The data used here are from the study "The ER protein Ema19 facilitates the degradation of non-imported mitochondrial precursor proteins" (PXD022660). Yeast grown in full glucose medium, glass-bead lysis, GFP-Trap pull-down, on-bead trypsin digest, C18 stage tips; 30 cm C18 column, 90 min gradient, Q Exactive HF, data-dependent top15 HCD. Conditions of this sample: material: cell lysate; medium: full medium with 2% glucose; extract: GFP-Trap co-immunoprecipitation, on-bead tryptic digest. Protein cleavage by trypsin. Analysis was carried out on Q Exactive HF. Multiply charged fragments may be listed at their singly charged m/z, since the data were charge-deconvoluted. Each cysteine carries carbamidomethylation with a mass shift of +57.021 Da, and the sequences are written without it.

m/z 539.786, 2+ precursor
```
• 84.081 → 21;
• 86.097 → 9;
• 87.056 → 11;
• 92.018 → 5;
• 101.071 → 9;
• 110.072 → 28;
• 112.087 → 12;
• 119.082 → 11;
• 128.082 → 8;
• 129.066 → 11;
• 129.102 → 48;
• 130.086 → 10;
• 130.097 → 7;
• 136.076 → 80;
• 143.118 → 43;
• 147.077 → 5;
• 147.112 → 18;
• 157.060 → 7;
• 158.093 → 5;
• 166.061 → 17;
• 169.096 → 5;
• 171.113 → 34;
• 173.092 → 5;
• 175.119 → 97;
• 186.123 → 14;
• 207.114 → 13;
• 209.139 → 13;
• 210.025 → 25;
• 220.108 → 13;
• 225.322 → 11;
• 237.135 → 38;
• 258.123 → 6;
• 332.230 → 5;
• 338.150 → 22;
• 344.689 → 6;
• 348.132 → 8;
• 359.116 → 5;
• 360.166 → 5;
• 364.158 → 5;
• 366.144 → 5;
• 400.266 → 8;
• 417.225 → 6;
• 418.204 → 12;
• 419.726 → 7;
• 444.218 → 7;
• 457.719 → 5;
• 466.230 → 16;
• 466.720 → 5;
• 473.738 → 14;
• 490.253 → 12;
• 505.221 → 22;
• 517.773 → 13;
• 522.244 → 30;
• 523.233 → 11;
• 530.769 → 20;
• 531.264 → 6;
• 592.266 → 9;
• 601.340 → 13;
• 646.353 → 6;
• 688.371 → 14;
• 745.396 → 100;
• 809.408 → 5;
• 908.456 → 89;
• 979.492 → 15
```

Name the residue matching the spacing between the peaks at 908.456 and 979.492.
Here the gap is 71.036, a match for alanine (A) with its residue mass of 71.037.

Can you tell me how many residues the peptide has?
10 residues long.

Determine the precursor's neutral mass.
Using (m/z − 1.00728) × 2, the mass is 1077.557 Da.

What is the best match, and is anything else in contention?
VAYGSSNPKR
Estimated probability: 0.99
Alternative assignments: none

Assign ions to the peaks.
imm. K-NH3 (84.081); imm. N (87.056); imm. R-NH3 (112.087); imm. Y (136.076); a_2 (143.118); y_1-NH3 (158.093); b_2 (171.113); y_1 (175.119); y_6^2 (344.689); y_3 (400.266); b_9-NH3^2 (444.218); y_9^2 (490.253); parent-NH3^2 (531.264); y_5 (601.340); y_6 (688.371); y_7 (745.396); y_8 (908.456); y_9 (979.492)

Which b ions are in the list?
b2.